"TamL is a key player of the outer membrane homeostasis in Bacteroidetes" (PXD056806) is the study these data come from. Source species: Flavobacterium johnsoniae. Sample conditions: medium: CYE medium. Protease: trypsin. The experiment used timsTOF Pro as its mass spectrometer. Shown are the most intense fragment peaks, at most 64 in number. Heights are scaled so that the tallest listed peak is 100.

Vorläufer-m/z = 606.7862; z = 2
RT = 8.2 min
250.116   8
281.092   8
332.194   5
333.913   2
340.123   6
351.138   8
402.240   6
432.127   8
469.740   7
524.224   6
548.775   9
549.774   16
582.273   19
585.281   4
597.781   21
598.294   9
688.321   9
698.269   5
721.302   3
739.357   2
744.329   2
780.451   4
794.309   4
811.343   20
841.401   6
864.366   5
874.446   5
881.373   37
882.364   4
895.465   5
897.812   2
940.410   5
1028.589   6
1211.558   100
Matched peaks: 332.194 -> b3+, 597.781 -> p-H2O++, 598.294 -> b5+, 864.366 -> y7-NH3+, 881.373 -> y7+
Matches:
  IFAEHGM[Oxidation]TYK [about even, 60%]
  something else [about even, 40%]